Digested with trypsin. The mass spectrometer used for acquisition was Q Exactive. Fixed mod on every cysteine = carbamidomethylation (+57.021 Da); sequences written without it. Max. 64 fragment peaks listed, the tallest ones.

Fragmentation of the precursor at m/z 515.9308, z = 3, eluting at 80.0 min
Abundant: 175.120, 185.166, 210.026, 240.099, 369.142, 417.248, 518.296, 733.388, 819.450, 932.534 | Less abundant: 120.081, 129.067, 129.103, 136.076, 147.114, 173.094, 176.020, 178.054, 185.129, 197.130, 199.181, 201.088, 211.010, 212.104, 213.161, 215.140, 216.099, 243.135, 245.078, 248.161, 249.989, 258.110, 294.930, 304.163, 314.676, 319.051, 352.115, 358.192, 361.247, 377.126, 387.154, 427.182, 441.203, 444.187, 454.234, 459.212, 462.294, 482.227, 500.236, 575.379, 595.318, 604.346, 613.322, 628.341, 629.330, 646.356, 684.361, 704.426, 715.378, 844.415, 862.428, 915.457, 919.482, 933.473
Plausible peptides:
1) EQELLAESQTLER, probability 50%
2) EQEILAESQTLER, probability 50%
Mass alone cannot separate the I and L versions.
Peak labels (top candidate): 173.094 is internal AE-CO, 175.120 is y1, 185.129 is internal LA, 197.130 is internal TL-H2O, 201.088 is internal AE, 215.140 is internal TL, 216.099 is internal SQ, 240.099 is b2-H2O, 243.135 is internal EL, 258.110 is b2, 304.163 is y2, 314.676 is y5-H2O 2+, 358.192 is y6-H2O 2+, 369.142 is b3-H2O, 387.154 is b3, 417.248 is y3, 482.227 is b4-H2O, 500.236 is b4, 518.296 is y4, 595.318 is b5-H2O, 613.322 is b5, 628.341 is y5-H2O, 629.330 is y5-NH3, 646.356 is y5, 684.361 is b6, 715.378 is y6-H2O, 733.388 is y6, 844.415 is y7-H2O, 862.428 is y7, 915.457 is y8-H2O, 933.473 is y8